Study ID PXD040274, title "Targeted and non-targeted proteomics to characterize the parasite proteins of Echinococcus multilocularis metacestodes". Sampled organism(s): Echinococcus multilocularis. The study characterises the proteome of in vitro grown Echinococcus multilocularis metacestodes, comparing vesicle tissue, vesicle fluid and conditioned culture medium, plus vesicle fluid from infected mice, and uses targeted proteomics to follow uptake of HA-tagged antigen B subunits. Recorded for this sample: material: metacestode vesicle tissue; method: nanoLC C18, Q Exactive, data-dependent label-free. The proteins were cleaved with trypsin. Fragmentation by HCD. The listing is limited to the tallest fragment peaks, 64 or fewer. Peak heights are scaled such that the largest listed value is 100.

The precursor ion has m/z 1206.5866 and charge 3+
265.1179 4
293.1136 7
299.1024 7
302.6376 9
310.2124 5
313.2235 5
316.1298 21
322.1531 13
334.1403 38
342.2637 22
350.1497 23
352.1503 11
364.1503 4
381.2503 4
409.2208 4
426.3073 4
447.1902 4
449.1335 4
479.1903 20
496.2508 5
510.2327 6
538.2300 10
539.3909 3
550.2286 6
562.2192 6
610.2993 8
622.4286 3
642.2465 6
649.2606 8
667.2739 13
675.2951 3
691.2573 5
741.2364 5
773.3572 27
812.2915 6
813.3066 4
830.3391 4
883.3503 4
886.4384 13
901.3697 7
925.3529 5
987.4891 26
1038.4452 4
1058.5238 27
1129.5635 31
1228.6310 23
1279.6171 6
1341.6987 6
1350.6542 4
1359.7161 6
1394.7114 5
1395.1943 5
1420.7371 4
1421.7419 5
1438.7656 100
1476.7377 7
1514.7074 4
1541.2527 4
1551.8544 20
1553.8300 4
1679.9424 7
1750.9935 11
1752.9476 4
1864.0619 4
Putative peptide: STYWEYAYEDSMDLIAKLPIVAATIYNSSFR (confidence 0.99)
Monoisotopic mass: 3616.7436 Da; Matched intensity: 80%; Bonds covered: 20 of 30; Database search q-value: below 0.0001; Protein match: Citrate synthase (EmuJ_001028500, A0A068YK77); Residues: 193-223; Order not fixed by the main ion series: S1-Y3, Y8-L14, S29-R31
Assignments: [(265.1179, "int. TY"), (293.1136, "int. EY"), (310.2124, "int. PIV"), (313.2235, "int. IAK"), (316.1298, "int. WE"), (322.1531, "int. YW-CO"), (334.1403, "b3-H2O"), (350.1497, "int. YW"), (352.1503, "b3"), (364.1503, "int. EYA"), (381.2503, "int. PIVA"), (409.2208, "y3"), (426.3073, "int. LIAK"), (447.1902, "int. SMDL"), (449.1335, "int. DSMD"), (479.1903, "int. YWE"), (496.2508, "y4"), (510.2327, "a4"), (538.2300, "b4"), (550.2286, "int. WEYA"), (610.2993, "y5"), (649.2606, "b5-H2O"), (667.2739, "b5"), (773.3572, "y6"), (830.3391, "b6"), (883.3503, "b7-H2O"), (886.4384, "y7"), (901.3697, "b7"), (987.4891, "y8"), (1058.5238, "y9"), (1129.5635, "y10"), (1228.6310, "y11"), (1341.6987, "y12"), (1394.7114, "y25^2"), (1421.7419, "y13-NH3"), (1438.7656, "y13"), (1551.8544, "y14"), (1679.9424, "y15"), (1750.9935, "y16"), (1864.0619, "y17")]